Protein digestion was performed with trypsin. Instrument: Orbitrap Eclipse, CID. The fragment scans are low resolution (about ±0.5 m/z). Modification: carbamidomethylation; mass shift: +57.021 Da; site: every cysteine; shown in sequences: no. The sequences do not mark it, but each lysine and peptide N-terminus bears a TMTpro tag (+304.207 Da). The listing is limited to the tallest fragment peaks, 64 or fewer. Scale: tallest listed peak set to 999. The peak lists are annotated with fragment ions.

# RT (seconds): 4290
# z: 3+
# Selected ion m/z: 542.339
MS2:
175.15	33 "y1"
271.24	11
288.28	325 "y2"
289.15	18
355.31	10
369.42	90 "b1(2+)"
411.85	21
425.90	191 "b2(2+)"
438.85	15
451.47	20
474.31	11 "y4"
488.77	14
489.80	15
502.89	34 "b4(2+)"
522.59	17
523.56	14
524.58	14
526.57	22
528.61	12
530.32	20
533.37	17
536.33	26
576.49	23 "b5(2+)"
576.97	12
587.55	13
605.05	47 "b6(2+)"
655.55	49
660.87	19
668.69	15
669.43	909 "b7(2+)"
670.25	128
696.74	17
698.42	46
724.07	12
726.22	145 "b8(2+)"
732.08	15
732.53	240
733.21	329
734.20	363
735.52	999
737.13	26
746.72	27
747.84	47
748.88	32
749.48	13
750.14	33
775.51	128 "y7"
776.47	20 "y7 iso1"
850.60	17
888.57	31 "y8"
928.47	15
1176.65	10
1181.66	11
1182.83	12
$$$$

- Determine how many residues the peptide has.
  9 residues long.

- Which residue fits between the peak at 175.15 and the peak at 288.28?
  It works out to 113.13, which fits leucine or isoleucine (L/I) (residue mass 113.08).

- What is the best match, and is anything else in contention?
  KLPGFGEIR (confidence 99%)

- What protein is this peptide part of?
  Interphotoreceptor matrix proteoglycan 1 (Impg1, Q8R1W8), residues 279 to 287.